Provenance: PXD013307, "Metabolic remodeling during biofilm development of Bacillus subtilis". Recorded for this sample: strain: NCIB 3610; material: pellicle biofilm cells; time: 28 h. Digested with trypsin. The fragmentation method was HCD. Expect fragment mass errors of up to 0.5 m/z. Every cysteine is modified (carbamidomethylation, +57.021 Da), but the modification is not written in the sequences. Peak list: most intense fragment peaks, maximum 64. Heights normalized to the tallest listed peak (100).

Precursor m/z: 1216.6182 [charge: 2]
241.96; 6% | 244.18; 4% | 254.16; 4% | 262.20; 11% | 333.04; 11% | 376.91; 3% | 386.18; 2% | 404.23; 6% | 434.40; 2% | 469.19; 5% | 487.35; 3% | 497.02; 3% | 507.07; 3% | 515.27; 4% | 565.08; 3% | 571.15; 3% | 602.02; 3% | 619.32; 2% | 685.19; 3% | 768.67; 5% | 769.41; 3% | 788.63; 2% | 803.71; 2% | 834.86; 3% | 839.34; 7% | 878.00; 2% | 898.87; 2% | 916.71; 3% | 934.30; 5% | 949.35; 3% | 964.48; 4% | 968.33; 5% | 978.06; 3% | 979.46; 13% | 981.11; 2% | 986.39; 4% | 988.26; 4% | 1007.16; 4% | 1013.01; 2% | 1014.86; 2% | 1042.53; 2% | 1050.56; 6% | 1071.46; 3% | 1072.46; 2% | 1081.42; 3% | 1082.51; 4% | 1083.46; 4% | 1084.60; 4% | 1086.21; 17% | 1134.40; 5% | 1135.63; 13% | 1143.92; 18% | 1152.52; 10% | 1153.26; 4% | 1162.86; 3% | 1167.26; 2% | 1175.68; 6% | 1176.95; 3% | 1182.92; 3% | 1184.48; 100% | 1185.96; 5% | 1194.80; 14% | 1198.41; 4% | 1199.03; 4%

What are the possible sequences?
TCAATNTTLHLIRPLGFSTDDK
Certainty: 99%
Runners-up: none found

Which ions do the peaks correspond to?
* 769.41 = y7
* 979.46 = y9
* 1135.63 = y10
* 333.04 = b3
* 404.23 = b4
* 619.32 = b6
* 1071.46 = b10
* 1184.48 = b11
* 1143.92 = b21 2+
* 386.18 = b4-H2O
* 487.35 = b5-H2O
* 262.20 = y2 or b2
* 1086.21 = y20 2+ or b20 2+

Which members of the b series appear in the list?
b3, b4, b6, b10, b11 and b21.

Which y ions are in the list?
y7, y9 and y10.

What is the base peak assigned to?
The peak at m/z 1184.48 is the ion b11, which here means the first 11 residues (TCAATNTTLHL), charge 1+.